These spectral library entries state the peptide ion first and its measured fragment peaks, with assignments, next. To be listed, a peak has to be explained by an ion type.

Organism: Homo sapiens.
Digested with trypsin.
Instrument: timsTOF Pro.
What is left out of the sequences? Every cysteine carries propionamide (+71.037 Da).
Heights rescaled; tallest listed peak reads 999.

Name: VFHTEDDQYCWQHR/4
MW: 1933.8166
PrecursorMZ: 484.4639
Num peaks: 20
239.1154 70 int(HT)
257.1379 99 int(FH-CO)
285.1347 334 int(FH)
292.1296 81 int(QY)
312.1779 186 y_2
359.1186 74 int(DDQ)
365.1662 129 b_6++
423.2140 192 y_3-NH3
440.2384 501 y_3
452.2068 80 int(WQH)
482.2169 201 y_6++
537.7370 100 y_7-NH3++
609.2925 70 y_4-NH3
626.3148 999 y_4
661.2740 68 y_9++
729.3250 85 b_6
783.3293 219 y_5-NH3
800.3608 912 y_5
844.3420 102 b_7
963.4174 113 y_6
Assignment confidence: 0.99

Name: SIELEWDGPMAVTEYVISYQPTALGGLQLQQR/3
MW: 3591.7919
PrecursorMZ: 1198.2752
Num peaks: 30
292.1309 99 int(YQ)
303.1814 223 y_2
330.1658 304 b_3
379.1641 166 int(SYQ)
431.2375 319 y_3
443.2522 328 b_4
492.2485 119 int(ISYQ)
544.3223 505 y_4
554.2884 101 b_5-H2O
572.2914 669 b_5
641.3690 984 y_12++
672.3817 551 y_5
705.3949 216 y_13++
705.8947 266 y_13++ isotope
740.3619 104 b_6-H2O
758.3698 343 b_6
785.4560 99 y_6
830.4469 333 y_15++
842.4866 323 y_7
873.4038 461 b_7
886.9852 205 y_16++
899.5050 999 y_8
930.4182 353 b_8
1012.5883 626 y_9
1083.6224 127 y_10
1158.5084 92 b_10
1229.5468 84 b_11
1281.7261 982 y_12
1328.6128 233 b_12
1418.2280 210 y_26++
Assignment confidence: 0.99

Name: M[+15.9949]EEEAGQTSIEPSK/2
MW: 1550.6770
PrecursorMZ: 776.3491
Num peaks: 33
277.0883 173 b_2
331.1991 999 y_3
388.1132 43 b_3-H2O
406.1297 424 b_3
442.2296 217 y_4-H2O
460.2435 570 y_4
517.1539 68 b_4-H2O
535.1708 459 b_4
573.3187 84 y_5
578.2134 57 a_5
588.1991 100 b_5-H2O
606.2089 338 b_5
660.3576 243 y_6
663.2282 114 b_6
727.2899 47 b_7-CH4SO
744.3635 570 y_7-NH3
761.4017 557 y_7
763.2939 47 a_7
767.3401 226 prec-H2O++
767.8390 300 prec-NH3++
773.2796 69 b_7-H2O
791.2906 176 b_7
872.4313 47 y_8-NH3
889.4573 128 y_8
892.3409 174 b_8
946.4841 879 y_9
1017.5211 681 y_10
1146.5594 398 y_11
1203.4882 64 b_11-H2O
1221.4799 87 b_11
1257.5977 43 y_12-H2O
1275.6024 337 y_12
1404.6523 44 y_13
Assignment confidence: 0.99